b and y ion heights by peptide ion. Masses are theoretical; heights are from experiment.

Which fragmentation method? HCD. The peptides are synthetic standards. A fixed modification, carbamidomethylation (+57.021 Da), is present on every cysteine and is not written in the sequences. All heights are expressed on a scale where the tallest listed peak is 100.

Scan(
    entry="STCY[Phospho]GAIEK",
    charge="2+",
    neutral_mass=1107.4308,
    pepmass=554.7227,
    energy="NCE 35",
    mz=[147.113,189.087,259.153,276.155,349.118,389.239,460.277,460.683,511.207,517.298,720.206,760.328,920.358,1021.406],
    intensity=[64,37,1,65,1,38,15,57,16,82,2,99,100,4],
    assignment=["y1","b2","y5 2+","y2","b3","y3","y4","y7 2+","y8 2+","y5","b6","y6","y7","y8"]
)

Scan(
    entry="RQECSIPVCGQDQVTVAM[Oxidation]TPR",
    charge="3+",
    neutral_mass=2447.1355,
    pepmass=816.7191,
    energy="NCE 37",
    mz=[175.119,272.172,285.167,373.219,387.682,414.210,436.208,520.255,574.240,591.292,661.272,690.360,774.356,791.408,829.375,871.409,890.476,970.477,1018.535,1130.508,1133.562,1187.530,1315.588,1318.642,1430.615,1478.673],
    intensity=[7,22,3,10,1,9,1,9,7,32,49,17,100,49,2,3,15,29,7,7,8,5,2,3,8,2],
    assignment=["y1","y2","b2","y3","b6 2+","b3","b7 2+","y4","b4","y5","b5","y6","b6","y7","b14 2+","b7","y8","b8","y9","b9","y10","b10","b11","y12","b12","y13"]
)

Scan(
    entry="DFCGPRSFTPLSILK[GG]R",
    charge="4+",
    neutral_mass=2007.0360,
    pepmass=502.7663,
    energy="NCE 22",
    mz=[175.119,263.103,265.674,314.203,322.216,365.732,417.257,423.133,470.801,480.155,484.208,510.303,521.324,529.311,530.341,534.732,582.654,631.677,638.375,639.800,643.425,683.316,730.457,843.541,940.594,967.409,1068.457],
    intensity=[9,27,14,4,20,23,51,11,37,3,3,5,6,35,99,49,100,5,4,20,34,37,91,6,10,4,19],
    assignment=["y1","b2","y3 2+","y7 3+","y4 2+","y5 2+","y2","b3","y7 2+","b4","b8 2+","y12 3+","y8 2+","y13 3+","y3","b9 2+","y14 3+","y15 3+","y10 2+","b11 2+","y4","b12 2+","y5","y6","y7","b8","b9"]
)

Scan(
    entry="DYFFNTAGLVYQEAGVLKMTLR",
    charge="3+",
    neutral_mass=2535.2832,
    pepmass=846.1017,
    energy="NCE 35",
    mz=[175.119,279.098,288.203,389.251,426.166,494.802,520.291,559.324,573.234,623.353,648.386,704.884,754.419,761.470,810.961,839.471,874.990,917.560,925.514,982.535,988.597,1056.070,1117.640,1129.604,1245.698,1408.762],
    intensity=[24,100,5,10,36,4,16,6,2,7,15,25,18,17,4,27,16,25,12,15,24,9,22,2,19,16],
    assignment=["y1","b2","y2","y3","b3","y9 2+","y4","y10 2+","b4","y11 2+","y5","y12 2+","y13 2+","y6","y14 2+","y15 2+","y16 2+","y8","y17 2+","y18 2+","y9","y19 2+","y10","y20 2+","y11","y12"]
)

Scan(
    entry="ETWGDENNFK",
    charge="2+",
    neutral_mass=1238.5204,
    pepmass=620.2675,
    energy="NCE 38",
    mz=[147.113,231.098,294.181,408.224,522.267,651.310,766.337,823.358,1009.437],
    intensity=[29,12,39,30,26,26,21,100,18],
    assignment=["y1","b2","y2","y3","y4","y5","y6","y7","y8"]
)

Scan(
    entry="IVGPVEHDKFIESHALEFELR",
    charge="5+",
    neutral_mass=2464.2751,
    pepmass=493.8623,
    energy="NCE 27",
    mz=[175.119,213.160,282.661,288.203,403.724,417.246,497.593,507.772,530.275,540.291,551.288,553.954,578.633,615.809,624.320,634.663,667.334,672.351,693.357,700.357,726.700,732.708,745.886,751.715,806.441,809.933,867.446,877.478,935.976,1000.497],
    intensity=[9,32,7,45,2,23,2,9,5,7,18,5,5,16,25,5,30,20,64,68,2,50,18,100,30,5,5,18,5,2],
    assignment=["y1","b2","y4 2+","y2","y6 2+","y3","y12 3+","y8 2+","b14 3+","y13 3+","y9 2+","b15 3+","y14 3+","y10 2+","y15 3+","b17 3+","y16 3+","y11 2+","y5","y17 3+","b19 3+","y18 3+","y12 2+","y19 3+","y6","y13 2+","y14 2+","y7","y15 2+","y16 2+"]
)

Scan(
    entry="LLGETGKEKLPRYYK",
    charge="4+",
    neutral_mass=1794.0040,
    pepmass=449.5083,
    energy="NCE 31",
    mz=[147.113,227.175,310.176,363.700,420.242,427.915,461.598,473.239,478.774,484.290,504.612,523.619,548.811,550.307,561.314,612.859,629.341,641.369,691.893,726.393,756.414,784.925,839.477,967.572,1096.615],
    intensity=[12,8,2,6,3,1,22,2,2,4,4,100,6,2,43,5,1,17,32,22,7,30,5,3,3],
    assignment=["y1","b2","y2","y5 2+","y6 2+","y10 3+","y11 3+","y3","b9 2+","y7 2+","y12 3+","y13 3+","y8 2+","b14 3+","y14 3+","y9 2+","y4","y10 2+","y11 2+","y5","y12 2+","y13 2+","y6","y7","y8"]
)

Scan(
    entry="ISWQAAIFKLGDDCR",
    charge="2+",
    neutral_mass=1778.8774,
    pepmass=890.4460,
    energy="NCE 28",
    mz=[175.119,335.150,450.177,515.261,586.298,622.225,657.336,697.348,735.309,770.420,790.388,833.904,863.404,1010.472,1123.556,1158.667,1194.594,1265.631,1330.715,1445.742],
    intensity=[10,100,30,10,10,50,40,30,50,20,50,30,40,90,50,20,60,50,20,30],
    assignment=["y1","y2","y3","b4","b5","y5","b6","y12 2+","y6","b7","y13 2+","y14 2+","y7","y8","y9","b10","y10","y11","b12","b13"]
)

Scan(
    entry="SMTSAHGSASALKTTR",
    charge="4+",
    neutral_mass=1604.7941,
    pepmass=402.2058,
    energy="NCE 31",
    mz=[175.119,219.080,253.158,276.167,309.700,345.219,376.876,377.214,388.735,400.555,424.253,429.565,463.248,467.769,496.280,505.309,506.928,564.810,600.328,618.393,643.844,689.430,694.368,776.462,847.500,934.532,991.553],
    intensity=[12,12,11,9,8,4,50,100,8,19,6,28,58,7,63,66,5,50,15,23,13,10,6,10,5,5,17],
    assignment=["y1","b2","y4 2+","y2","y5 2+","y6 2+","y11 3+","y3","y7 2+","y12 3+","y8 2+","y13 3+","y14 3+","y9 2+","y10 2+","y4","y15 3+","y11 2+","y12 2+","y5","y13 2+","y6","y14 2+","y7","y8","y9","y10"]
)

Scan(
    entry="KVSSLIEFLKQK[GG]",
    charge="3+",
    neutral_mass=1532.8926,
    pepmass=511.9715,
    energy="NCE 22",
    mz=[228.171,261.156,314.705,315.203,315.700,379.226,389.235,402.235,452.761,453.756,509.303,510.298,515.319,517.309,628.403,630.393,637.379,653.872,703.406,757.445,777.462,904.514,906.504,1017.598,1145.693],
    intensity=[3,25,14,7,17,30,43,4,25,27,11,8,100,89,75,75,20,13,19,90,75,42,52,15,4],
    assignment=["b2","y1","b6 2+","b3","y4 2+","b7 2+","y5 2+","b4","b8 2+","y6 2+","b9 2+","y7 2+","b5","y3","b6","y4","b11 2+","y10 2+","y11 2+","b7","y5","b8","y6","b9","b10"]
)